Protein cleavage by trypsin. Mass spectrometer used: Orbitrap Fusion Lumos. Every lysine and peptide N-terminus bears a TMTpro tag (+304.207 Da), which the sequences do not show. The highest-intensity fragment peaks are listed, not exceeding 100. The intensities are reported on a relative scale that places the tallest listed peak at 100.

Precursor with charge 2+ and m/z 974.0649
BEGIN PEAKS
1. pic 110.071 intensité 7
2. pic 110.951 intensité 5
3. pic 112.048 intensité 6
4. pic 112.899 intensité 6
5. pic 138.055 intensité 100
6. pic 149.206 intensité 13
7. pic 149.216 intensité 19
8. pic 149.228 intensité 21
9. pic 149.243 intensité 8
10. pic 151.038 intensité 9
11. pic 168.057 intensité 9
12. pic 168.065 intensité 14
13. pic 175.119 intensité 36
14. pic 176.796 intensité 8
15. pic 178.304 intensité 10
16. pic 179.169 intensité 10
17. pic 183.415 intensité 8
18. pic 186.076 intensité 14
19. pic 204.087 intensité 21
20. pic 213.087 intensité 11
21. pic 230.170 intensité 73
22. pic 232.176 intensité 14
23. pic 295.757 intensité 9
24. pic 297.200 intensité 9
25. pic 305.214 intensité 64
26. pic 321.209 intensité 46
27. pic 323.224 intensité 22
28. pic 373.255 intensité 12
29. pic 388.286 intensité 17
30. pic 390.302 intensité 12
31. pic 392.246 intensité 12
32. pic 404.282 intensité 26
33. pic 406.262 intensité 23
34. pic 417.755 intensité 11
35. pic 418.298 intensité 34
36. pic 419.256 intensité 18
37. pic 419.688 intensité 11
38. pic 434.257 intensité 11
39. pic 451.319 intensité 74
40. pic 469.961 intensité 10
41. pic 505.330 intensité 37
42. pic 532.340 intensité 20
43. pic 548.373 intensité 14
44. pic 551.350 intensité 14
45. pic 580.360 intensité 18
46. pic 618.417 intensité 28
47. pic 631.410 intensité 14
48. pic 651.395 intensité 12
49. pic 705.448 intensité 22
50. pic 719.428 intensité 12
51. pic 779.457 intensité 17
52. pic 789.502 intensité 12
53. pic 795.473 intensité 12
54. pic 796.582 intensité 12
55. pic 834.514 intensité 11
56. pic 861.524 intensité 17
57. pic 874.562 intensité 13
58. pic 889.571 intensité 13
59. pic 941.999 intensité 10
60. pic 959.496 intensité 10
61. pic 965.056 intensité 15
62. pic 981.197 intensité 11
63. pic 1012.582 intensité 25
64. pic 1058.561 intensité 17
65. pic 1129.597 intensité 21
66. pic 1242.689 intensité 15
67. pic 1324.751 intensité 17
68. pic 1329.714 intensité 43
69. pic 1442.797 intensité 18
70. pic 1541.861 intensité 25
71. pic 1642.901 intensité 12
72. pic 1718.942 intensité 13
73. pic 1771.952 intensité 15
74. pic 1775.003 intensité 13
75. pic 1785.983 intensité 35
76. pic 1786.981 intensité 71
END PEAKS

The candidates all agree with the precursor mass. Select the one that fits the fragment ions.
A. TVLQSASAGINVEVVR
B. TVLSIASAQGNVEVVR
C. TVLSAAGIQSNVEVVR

B fits best. Matching b and y ions: 8 for A, 13 for B and 10 for C.

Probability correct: 0.99
Peak labels: 175.119 y1 | 305.214 tag ion | 373.255 y3 | 406.262 b1 | 505.330 b2 | 618.417 b3 | 705.448 b4 | 889.571 b6 | 965.056 prec-H2O++ | 1058.561 y10 | 1129.597 y11 | 1242.689 y12 | 1329.714 y13 | 1442.797 y14 | 1541.861 y15